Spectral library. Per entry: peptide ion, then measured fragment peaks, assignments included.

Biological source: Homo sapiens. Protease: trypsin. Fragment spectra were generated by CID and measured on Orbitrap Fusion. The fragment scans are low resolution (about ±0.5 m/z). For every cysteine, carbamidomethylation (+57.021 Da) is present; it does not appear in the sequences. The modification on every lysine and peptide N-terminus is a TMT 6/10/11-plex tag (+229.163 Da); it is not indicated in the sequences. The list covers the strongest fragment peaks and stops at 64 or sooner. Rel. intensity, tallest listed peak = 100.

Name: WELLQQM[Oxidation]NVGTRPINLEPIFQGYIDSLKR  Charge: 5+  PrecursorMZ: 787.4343
514.43   2, 556.26   30, 567.36   2, 588.08   8 <b7^2>, 588.99   2,
591.03   5, 644.95   2, 655.03   2, 658.45   3 <b3>, 685.69   2,
694.57   48 <b9^2>, 695.56   10, 708.12   3, 714.01   18, 714.84   4,
723.17   2, 727.64   2, 728.39   4, 729.08   7, 745.38   2,
751.26   9, 752.00   2, 755.35   4, 756.98   9, 759.39   2,
760.12   8, 771.53   8 <b4>, 772.55   3 <b4+i>, 774.90   3, 830.92   4,
833.71   72 <y12^2>, 834.71   15, 838.29   2, 842.75   2, 843.61   2,
849.93   100 <y20^3>, 851.25   8, 852.04   4, 853.11   2, 881.60   5,
882.69   11 <y21^3 or b5-NH3>, 883.39   2, 898.40   4, 899.52   7 <b5>, 900.57   3 <b5+i>,
915.20   2, 920.81   17 <y22^3>, 921.67   3, 954.89   3, 956.86   4,
957.75   2, 970.05   13, 1005.31   3, 1007.17   2, 1012.36   6,
1012.99   3, 1013.81   6, 1014.74   2, 1027.67   3 <b6>, 1049.79   3,
1070.84   2, 1126.16   2, 1134.87   20 <b17^2>, 1135.73   6
Chance of being right: 99%

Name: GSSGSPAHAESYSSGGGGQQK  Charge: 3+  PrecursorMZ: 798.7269
376.29   25 <y1>, 455.75   40 <b8^2>, 491.38   52 <b9^2>, 504.32   16 <y2>, 541.93   11,
555.96   100 <b10^2>, 590.51   55 <b11-H2O^2 or y10-H2O^2>, 599.43   52 <y10^2 or b11^2>, 605.37   19 <b5>, 632.43   12 <y3>,
657.61   9, 658.27   9, 667.04   22, 671.99   100 <b12-H2O^2>, 672.93   11,
680.95   30 <b12^2>, 689.47   23 <y4>, 708.42   12, 715.49   58 <b13-H2O^2>, 724.57   42 <b13^2>,
743.21   9 <y13^2>, 745.47   11 <a7>, 746.43   37 <y5>, 747.45   9 <y5+i>, 749.89   41,
750.81   10, 753.63   10, 758.97   65 <b14-H2O^2>, 766.77   9, 768.08   20 <b14^2>,
772.22   10, 773.43   63 <b7>, 774.40   17 <b7+i>, 780.56   16, 781.43   17,
783.69   11, 786.71   38, 787.47   36, 803.43   16 <y6>, 811.31   13 <y14^2>,
825.08   47 <b16^2>, 829.56   15, 844.27   12, 853.59   38 <b17^2>, 860.52   76 <y7>,
861.54   19 <y7+i>, 882.18   19 <b18^2>, 890.49   10, 910.47   22 <b8>, 946.12   46 <b19^2>,
947.54   45 <y8>, 948.56   22 <y8+i>, 1010.10   60 <b20^2>, 1011.05   11, 1034.60   81 <y9>,
1035.66   24 <y9+i>, 1119.12   15, 1197.56   24 <b11 or y10>, 1198.66   14, 1284.66   26 <y11>,
1285.66   22 <y11+i>, 1413.69   11 <y12>, 1414.77   12, 1484.80   10 <y13>
Chance of being right: 99%